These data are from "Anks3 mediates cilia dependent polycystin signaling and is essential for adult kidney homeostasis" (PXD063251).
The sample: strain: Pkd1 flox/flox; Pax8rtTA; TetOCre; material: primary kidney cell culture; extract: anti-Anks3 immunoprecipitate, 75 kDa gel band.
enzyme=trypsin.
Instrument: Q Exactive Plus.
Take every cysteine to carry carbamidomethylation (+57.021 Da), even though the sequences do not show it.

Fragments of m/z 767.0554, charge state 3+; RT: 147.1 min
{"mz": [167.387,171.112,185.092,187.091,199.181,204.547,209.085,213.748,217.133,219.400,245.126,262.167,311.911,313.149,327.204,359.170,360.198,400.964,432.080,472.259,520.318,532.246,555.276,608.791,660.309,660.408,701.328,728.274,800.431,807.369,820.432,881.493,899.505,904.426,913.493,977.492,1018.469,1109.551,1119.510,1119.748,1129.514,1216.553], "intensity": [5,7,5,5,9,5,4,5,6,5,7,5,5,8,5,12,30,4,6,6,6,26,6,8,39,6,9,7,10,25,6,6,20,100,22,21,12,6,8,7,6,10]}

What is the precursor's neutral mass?
2298.144 Da, from (m/z − 1.00728) × 3.

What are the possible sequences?
NPFLTGLGVPSPTNPFGAGDQGR (secure)

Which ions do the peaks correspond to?
360.198 y3
532.246 y5
660.309 y7
807.369 y8
904.426 y9
1018.469 y10
1119.510 y11
1216.553 y12
608.791 y12²⁺
359.170 b3
472.259 b4
800.431 b8
899.505 b9
881.493 b9-H2O
171.112 int. GL
185.092 int. PS
217.133 int. PF-CO
245.126 int. PF
313.149 int. PTN
327.204 int. GLGV

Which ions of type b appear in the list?
b3, b4, b8 and b9.

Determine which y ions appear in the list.
y3, y5, y7, y8, y9, y10, y11 and y12.

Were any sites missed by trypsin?
No.

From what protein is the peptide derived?
Epsin-3 (Epn3, Q91W69), residues 523 to 545.